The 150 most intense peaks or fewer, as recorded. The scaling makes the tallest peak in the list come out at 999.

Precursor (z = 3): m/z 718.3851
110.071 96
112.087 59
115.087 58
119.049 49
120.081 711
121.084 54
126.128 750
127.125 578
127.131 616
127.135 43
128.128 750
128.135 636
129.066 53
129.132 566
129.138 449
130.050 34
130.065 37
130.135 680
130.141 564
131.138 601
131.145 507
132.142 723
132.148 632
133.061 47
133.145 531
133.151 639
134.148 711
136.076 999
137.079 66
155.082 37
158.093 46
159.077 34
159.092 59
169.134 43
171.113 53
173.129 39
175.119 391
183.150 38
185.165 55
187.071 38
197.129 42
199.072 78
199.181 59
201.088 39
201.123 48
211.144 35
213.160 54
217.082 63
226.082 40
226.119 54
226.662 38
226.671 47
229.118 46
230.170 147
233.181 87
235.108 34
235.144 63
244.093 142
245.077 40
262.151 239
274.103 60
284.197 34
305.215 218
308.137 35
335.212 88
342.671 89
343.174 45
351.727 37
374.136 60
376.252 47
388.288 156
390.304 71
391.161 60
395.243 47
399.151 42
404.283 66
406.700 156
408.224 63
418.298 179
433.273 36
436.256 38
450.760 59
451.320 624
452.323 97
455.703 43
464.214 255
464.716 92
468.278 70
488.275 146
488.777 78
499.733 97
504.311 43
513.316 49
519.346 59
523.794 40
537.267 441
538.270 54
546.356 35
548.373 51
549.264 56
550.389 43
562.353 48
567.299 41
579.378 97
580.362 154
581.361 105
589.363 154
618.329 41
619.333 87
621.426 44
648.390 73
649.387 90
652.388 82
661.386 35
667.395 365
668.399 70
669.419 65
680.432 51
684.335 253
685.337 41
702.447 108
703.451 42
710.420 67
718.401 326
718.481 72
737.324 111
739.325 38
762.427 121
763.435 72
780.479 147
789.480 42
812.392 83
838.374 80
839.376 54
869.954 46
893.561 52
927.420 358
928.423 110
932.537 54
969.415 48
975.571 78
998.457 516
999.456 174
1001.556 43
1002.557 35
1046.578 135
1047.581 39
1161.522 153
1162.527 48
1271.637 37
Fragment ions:
120.08 → F immonium
121.08 → F immonium isotope
126.13 → tag reporter
127.13 → tag reporter
127.13 → tag reporter
127.14 → tag reporter
128.13 → tag reporter
128.14 → tag reporter
129.13 → tag reporter
129.14 → tag reporter
130.14 → tag reporter
130.14 → tag reporter
131.14 → tag reporter
131.15 → tag reporter
132.14 → tag reporter
132.15 → tag reporter
133.15 → tag reporter
133.15 → tag reporter
134.15 → tag reporter
136.08 → Y immonium
137.08 → Y immonium isotope
159.08 → int(DA-CO)
173.13 → int(LS-CO)
185.17 → int(VL-CO)
187.07 → int(DA)
199.07 → int(SE-H2O)
201.12 → int(LS)
213.16 → int(VL)
217.08 → int(SE)
235.11 → int(AY)
244.09 → int(QD)
305.22 → tag ion
391.16 → int(FQD)
408.22 → b1
451.32 → y1
452.32 → y1 isotope
537.27 → b2
538.27 → b2 isotope
562.35 → y2-H2O
580.36 → y2
581.36 → y2 isotope
649.39 → y3-H2O
667.40 → y3
668.40 → y3 isotope
684.34 → b3
685.34 → b3 isotope
780.48 → y4
812.39 → b4
893.56 → y5
927.42 → b5
928.42 → b5 isotope
998.46 → b6
999.46 → b6 isotope
1161.52 → b7
1162.53 → b7 isotope
Leading candidate: [+304.2071]-CEFQDAYVLLSEK[+304.2071] - 0.99
Elemental formula: C85[13C]14H155N17[15N]4O29S | Calculated monoisotopic mass: 2152.1371 Da | Mass error: -1.7 ppm | Share of listed intensity explained: 70% | Cleavages seen: 12 of 12 | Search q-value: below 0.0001 | Protein match: 60 kDa heat shock protein, mitochondrial (HSPD1, P10809) | Organism: Homo sapiens | Residues whose order the peaks leave open: none

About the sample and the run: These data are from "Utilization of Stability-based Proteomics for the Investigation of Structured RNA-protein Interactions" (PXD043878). The sample was taken from Homo sapiens. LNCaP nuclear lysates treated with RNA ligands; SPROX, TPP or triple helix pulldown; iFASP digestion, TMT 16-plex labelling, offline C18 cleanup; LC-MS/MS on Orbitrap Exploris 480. Sample details: strain: LNCaP; material: nuclear lysate. Peptides were produced with trypsin as the protease. Instrument: Orbitrap Exploris 480 (fragmentation by HCD).